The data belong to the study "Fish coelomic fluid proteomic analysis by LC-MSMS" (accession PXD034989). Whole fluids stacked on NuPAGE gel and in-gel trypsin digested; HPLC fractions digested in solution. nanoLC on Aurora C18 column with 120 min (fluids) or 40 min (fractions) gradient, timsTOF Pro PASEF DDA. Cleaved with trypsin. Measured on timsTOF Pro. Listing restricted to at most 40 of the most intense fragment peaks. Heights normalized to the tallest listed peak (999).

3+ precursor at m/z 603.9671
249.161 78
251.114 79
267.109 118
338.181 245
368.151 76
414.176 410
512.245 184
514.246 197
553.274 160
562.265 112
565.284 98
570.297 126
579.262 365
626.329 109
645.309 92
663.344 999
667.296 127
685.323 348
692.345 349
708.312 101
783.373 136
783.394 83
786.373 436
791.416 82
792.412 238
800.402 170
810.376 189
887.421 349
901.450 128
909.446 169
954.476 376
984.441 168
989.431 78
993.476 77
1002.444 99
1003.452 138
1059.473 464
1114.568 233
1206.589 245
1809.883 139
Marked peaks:
  338.181 y2+ +YR
  663.344 y5+ +PID
  800.402 y6+ +H
  901.450 y7+ +T
  1114.568 y10+ +GGV
  267.109 b2+ +HE
  368.151 b3+ +T
  810.376 b8+
  909.446 b9+ +V
  783.373 y6-NH3+
  993.476 b10-NH3+
  565.284 b11-H2O++
  1809.883 precursor+
Peptide: HETISQGGVTHPIDYR [0.99]
Chemical formula: C78H120N24O26
Precursor mass error: -0.6 ppm
Explained intensity: 33%
Bond coverage: 8 of 15
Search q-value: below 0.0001
Observed mass: 1808.879 Da